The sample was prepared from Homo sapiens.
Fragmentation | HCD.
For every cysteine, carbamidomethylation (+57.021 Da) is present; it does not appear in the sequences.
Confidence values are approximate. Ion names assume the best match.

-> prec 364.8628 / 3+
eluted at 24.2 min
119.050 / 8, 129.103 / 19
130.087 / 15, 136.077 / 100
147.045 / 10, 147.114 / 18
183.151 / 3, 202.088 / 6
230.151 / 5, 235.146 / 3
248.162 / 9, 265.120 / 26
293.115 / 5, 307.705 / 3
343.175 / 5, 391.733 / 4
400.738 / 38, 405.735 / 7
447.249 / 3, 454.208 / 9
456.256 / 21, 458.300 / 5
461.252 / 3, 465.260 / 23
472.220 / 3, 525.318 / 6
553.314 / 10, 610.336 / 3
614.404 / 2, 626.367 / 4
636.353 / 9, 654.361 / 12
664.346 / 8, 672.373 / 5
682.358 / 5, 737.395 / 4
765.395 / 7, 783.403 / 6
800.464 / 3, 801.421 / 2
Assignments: 129.103 = y1-H2O, 130.087 = y1-NH3, 136.077 = Imm-Y, 147.114 = y1, 230.151 = y2-H2O, 248.162 = y2, 265.120 = a2, 293.115 = b2, 307.705 = y5^2, 343.175 = internal GER, 391.733 = y7-H2O^2, 400.738 = y7^2, 456.256 = y8-H2O^2, 458.300 = y4, 465.260 = y8^2, 472.220 = internal EGER, 614.404 = y5, 800.464 = y7
Peptide call: YEGERPLTK [0.99]
Modified residues: none
Chemical formula: C48H77N13O16
Theoretical neutral mass: 1091.5611 Da
Error: +5.0 ppm
Backbone bonds with an ion: 6 of 8
Source protein: Endoplasmic reticulum chaperone BiP (HSPA5, P11021)
Organism: Homo sapiens
Measured neutral mass: 1091.567 Da
Order not shown by the fragments: G3-E4, P6-L7